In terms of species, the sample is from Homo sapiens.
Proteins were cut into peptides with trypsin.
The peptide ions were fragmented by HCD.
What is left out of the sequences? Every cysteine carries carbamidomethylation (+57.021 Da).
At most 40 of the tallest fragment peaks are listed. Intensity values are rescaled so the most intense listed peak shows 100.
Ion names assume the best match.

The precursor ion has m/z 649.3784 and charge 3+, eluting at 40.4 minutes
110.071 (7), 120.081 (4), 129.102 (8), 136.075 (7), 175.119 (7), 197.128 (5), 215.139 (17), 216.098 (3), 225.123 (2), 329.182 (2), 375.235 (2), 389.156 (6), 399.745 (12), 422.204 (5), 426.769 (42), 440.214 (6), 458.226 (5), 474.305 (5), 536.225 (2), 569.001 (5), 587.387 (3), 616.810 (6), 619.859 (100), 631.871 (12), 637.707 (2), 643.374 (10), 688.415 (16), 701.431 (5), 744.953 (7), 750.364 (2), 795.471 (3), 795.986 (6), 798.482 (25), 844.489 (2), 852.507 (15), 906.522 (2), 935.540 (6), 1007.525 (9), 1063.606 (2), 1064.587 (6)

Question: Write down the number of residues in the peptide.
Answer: 17 amino acid residues.

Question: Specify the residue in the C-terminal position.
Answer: That is arginine (R).

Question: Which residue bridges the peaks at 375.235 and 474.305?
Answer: For a gap of 99.070, the match is valine (V), with residue mass 99.068.

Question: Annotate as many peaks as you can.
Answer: 110.071 = imm. H | 175.119 = y1+ | 215.139 = a2+ | 216.098 = NT internal | 225.123 = b2-H2O+ | 329.182 = a3+ | 375.235 = y3+ | 399.745 = y7++ | 440.214 = b4-H2O+ | 458.226 = b4+ | 474.305 = y4+ | 587.387 = y5+ | 631.871 = y11++ | 643.374 = precursor-H2O+++ | 688.415 = y12++ | 701.431 = y6+ | 744.953 = y13++ | 795.471 = y14++ | 798.482 = y7+ | 852.507 = y15++ | 935.540 = y8+ | 1063.606 = y9+

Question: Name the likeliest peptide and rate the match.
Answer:
- EINTILKAQHPNIVTVR (very high)

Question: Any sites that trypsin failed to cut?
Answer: 1 skipped, after K7.